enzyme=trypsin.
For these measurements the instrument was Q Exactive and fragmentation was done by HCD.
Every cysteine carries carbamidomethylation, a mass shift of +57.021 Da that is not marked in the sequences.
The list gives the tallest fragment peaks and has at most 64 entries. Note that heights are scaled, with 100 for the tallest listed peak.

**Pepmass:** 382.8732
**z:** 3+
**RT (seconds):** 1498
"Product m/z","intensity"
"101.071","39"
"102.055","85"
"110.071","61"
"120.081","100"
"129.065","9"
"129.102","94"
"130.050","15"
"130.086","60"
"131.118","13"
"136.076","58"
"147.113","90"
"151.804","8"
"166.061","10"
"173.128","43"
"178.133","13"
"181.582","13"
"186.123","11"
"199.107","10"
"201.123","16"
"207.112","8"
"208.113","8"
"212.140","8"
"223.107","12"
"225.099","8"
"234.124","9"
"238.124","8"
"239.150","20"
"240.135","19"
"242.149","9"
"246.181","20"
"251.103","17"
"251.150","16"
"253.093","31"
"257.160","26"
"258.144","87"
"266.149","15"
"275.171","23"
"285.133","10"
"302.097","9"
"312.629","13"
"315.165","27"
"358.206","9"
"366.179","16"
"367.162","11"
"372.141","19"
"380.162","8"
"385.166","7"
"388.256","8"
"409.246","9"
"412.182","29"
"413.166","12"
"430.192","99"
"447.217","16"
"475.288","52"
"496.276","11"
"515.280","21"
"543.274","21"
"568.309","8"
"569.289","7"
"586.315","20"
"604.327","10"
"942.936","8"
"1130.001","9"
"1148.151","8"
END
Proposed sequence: KGEDIESLQK, firm, 99%
Precursor mass error: +4.3 ppm
Matched intensity: 52%
Bonds covered: 8 of 9
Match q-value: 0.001
Measured neutral mass: 1145.598 Da
Order taken from the database: K1-G2
Assigned peaks: 430.192 [b4]; 129.102 [y1-18]; 147.113 [y1]; 258.144 [y2-17]; 102.055 [E immonium]; 130.086 [y1-17]; 475.288 [y4]; 101.071 [Q immonium]; 412.182 [b4-18]; 315.165 [b3]; 257.160 [y2-18]; 275.171 [y2]; 543.274 [b5]; 515.280 [a5]; 586.315 [y5-18]; 413.166 [b4-17]; 186.123 [b2]; 604.327 [y5]; 302.097 [int. GED]; 388.256 [y3]